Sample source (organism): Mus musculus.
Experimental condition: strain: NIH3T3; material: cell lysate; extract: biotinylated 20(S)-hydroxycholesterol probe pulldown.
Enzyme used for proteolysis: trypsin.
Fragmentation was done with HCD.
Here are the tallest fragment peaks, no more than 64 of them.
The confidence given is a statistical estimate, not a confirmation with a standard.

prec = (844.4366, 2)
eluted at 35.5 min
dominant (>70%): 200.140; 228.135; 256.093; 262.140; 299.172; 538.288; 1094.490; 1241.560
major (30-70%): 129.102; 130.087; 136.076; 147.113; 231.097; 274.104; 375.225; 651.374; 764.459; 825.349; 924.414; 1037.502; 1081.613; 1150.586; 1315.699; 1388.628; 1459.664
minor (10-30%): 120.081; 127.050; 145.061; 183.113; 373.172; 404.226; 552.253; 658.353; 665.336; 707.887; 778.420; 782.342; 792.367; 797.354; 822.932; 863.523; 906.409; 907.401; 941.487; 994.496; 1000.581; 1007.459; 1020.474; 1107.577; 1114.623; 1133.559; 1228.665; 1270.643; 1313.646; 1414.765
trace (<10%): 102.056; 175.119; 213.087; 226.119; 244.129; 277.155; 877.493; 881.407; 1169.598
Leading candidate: (+43.01)-TEVSNNHVLIYLDK, 85%
Formula: C74H118N20O25
Calculated mass: 1686.8577 Da
Explained intensity: 54%
Backbone bonds with an ion: 13 of 13
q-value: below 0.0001
Neutral mass: 1686.859 Da
Annotated peaks: y1 at 147.11; y2 at 262.14; y3 at 375.23; y4 at 538.29; y5 at 651.37; y6 at 764.46; y7 at 863.52; y8 at 1000.58; y9 at 1114.62; y10 at 1228.67; y11 at 1315.70; y11(2+) at 658.35; y12 at 1414.77; y12(2+) at 707.89; b1 at 145.06; b2 at 274.10; b3 at 373.17; b7 at 825.35; b8 at 924.41; b9 at 1037.50; b10 at 1150.59; b11 at 1313.65; y1-H2O at 129.10; y1-NH3 at 130.09; y2-H2O at 244.13; b2-H2O at 256.09; b8-H2O at 906.41; b9-NH3 at 1020.47; b10-NH3 at 1133.56; a7 at 797.35; IY internal at 277.16; immonium E at 102.06; immonium Y at 136.08